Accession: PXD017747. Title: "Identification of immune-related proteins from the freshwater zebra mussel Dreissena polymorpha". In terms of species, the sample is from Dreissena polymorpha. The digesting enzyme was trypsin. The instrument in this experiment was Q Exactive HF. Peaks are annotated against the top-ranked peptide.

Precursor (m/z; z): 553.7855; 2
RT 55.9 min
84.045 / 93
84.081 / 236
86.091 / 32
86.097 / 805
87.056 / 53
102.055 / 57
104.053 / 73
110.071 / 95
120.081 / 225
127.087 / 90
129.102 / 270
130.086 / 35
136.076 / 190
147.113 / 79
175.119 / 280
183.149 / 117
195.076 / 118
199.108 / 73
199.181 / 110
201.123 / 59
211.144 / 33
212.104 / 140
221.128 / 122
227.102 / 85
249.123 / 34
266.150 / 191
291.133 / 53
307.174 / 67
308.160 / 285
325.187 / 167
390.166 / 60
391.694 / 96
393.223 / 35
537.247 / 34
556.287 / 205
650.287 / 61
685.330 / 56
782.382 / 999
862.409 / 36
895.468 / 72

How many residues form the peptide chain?
It has 9 residues.

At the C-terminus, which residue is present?
Arginine, R.

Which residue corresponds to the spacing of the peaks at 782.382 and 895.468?
The match is leucine or isoleucine (L/I): gap 113.086, residue mass 113.084.

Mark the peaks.
175.12 → y1
393.22 → y3
556.29 → y4
685.33 → y5
782.38 → y6
391.69 → y6++
895.47 → y7
212.10 → b2
325.19 → b3
195.08 → b2-NH3
307.17 → b3-H2O
308.16 → b3-NH3
87.06 → a1
183.15 → PL-CO internal
199.11 → PE-CO internal
211.14 → PL internal
227.10 → PE internal
390.17 → PEY internal
84.05 → immonium E-H2O
86.10 → immonium L/I
102.06 → immonium E
120.08 → immonium F
136.08 → immonium Y

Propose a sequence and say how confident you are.
NPLPEYFAR
Match confidence: near certain

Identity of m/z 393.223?
For m/z 393.223, the assignment is y3: the last 3 residues (FAR), charge 1+.

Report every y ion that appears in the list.
y1, y3, y4, y5, y6 and y7.